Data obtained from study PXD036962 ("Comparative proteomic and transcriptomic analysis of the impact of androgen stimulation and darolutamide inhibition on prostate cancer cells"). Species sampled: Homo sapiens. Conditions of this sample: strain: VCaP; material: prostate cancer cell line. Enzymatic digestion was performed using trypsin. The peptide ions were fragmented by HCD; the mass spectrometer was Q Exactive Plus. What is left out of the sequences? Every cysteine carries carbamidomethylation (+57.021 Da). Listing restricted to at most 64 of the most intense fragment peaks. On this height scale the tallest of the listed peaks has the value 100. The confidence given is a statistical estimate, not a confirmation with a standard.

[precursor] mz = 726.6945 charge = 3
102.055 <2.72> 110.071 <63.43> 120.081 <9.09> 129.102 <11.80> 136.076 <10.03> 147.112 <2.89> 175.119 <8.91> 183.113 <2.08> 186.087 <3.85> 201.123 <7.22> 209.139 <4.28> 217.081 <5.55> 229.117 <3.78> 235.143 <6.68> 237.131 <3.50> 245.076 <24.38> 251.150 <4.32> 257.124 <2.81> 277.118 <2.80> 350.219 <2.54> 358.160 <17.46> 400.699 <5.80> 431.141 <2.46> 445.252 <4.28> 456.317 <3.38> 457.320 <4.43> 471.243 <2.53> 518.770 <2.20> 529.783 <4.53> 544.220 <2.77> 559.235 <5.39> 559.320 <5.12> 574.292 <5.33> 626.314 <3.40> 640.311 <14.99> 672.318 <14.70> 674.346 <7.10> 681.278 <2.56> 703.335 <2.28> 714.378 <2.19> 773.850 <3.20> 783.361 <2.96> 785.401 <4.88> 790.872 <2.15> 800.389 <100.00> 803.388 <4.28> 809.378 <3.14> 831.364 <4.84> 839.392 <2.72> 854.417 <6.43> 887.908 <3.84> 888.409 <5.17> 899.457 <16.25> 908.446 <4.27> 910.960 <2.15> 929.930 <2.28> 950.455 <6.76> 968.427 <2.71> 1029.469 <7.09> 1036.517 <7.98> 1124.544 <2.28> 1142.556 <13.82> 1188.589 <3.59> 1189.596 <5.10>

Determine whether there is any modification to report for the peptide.
None.

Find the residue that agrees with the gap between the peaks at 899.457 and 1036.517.
Gap: 137.060 | Match: histidine (H) | Residue mass: 137.059

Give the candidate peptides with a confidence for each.
1) DELIKDDAEIHVPEEQAAR (0.99)

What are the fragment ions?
{"102.06": "imm. E", "110.07": "imm. H", "175.12": "y1", "217.08": "a2", "245.08": "b2", "251.15": "internal-IH", "350.22": "internal-IHV", "358.16": "b3", "400.70": "y7++", "431.14": "internal-DDAE", "445.25": "y4", "471.24": "b4", "574.29": "y5", "640.31": "b11++", "703.34": "y6", "783.36": "y7-NH3", "800.39": "y7", "854.42": "y15++", "899.46": "y8", "910.96": "y16++", "1029.47": "b9", "1036.52": "y9", "1124.54": "b10-H2O", "1142.56": "b10"}

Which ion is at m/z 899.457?
Ion y8 is the peak at m/z 899.457: the last 8 residues (VPEEQAAR), charge 1+.